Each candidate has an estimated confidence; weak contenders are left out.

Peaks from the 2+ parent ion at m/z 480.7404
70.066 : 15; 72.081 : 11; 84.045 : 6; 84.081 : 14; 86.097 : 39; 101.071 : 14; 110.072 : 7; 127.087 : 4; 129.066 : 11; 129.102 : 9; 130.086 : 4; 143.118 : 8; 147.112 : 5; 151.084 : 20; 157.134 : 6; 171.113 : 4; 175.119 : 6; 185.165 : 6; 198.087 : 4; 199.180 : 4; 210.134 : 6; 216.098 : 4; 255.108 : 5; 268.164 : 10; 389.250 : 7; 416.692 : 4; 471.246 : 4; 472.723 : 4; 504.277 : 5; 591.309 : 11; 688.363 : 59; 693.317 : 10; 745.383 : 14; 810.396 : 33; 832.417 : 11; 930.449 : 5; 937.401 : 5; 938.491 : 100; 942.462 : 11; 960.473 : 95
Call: GASGPSDTLR
Assignment confidence: 99%
PTMs: none; Molecular formula: C38H65N13O16; Theoretical neutral mass: 959.4672 Da; Error: -1.0 ppm; Matched intensity: 50%; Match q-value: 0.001; Protein match: ABC uptake transporter, substrate-binding protein (NVIE_028050, A0A060HUG7); Protein positions: 34-43; Species: Nitrososphaera viennensis; Measured neutral mass: 959.466 Da; Termini: one end was not made by the enzyme
Annotated peaks: 70.07 [Imm-P], 86.10 [Imm-L/I], 101.07 [a2], 129.07 [b2], 175.12 [y1], 198.09 [b3-H2O], 216.10 [b3], 255.11 [b4-H2O], 389.25 [y3], 504.28 [y4], 591.31 [y5], 688.36 [y6], 745.38 [y7], 832.42 [y8], 960.47 [precursor]

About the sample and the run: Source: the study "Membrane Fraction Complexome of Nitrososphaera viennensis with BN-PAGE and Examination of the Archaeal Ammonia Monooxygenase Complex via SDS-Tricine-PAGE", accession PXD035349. In terms of species, the sample is from Nitrososphaera viennensis EN76. Sample conditions: strain: EN76; material: membrane fraction; medium: freshwater medium with ammonium chloride and pyruvate; setting: continuous bioreactor culture; extract: n-dodecyl-beta-D-maltoside solubilised membrane proteins, gel bands. enzyme=trypsin. Data were collected on Q Exactive HF. The peak lists were processed by MaxQuant, which moves fragments of known charge to their 1+ m/z.